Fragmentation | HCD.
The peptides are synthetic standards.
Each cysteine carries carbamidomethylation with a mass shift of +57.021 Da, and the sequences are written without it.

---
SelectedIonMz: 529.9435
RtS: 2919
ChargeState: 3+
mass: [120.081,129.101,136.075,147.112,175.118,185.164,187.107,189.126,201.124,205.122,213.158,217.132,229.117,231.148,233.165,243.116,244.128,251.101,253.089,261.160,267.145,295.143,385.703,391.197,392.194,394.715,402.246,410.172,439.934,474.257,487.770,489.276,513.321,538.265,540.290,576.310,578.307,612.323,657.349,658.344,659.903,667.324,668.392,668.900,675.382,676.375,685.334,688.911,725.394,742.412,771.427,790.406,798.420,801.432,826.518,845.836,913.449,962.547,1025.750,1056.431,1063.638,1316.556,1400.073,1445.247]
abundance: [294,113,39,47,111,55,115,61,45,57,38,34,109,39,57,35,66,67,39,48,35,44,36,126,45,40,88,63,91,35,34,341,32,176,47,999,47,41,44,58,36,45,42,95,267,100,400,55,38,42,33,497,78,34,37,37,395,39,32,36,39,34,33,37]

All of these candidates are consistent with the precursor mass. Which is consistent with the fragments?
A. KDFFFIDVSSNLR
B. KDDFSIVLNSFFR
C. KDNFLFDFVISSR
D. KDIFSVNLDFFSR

A (KDFFFIDVSSNLR). How many b and y ions match? 12 for A, 2 for B, 2 for C and 2 for D.

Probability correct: 99%
Fragment matches:
| m/z | ion |
|---|---|
| 175.118 | y1 +R |
| 402.246 | y3 +NL |
| 489.276 | y4 +S |
| 576.310 | y5 +S |
| 675.382 | y6 +V |
| 790.406 | y7 +D |
| 244.128 | b2 +KD |
| 391.197 | b3 +F |
| 538.265 | b4 +F |
| 685.334 | b5 +F |
| 798.420 | b6 +I |
| 913.449 | b7 +D |
| 658.344 | y6-17 |
| 667.324 | b5-18 |
| 187.107 | int. VS |
| 201.124 | int. ID-28 |
| 229.117 | int. ID |
| 233.165 | int. FI-28 |
| 261.160 | int. FI |
| 295.143 | int. FF |
| 410.172 | int. DFF |
| 120.081 | Imm-F |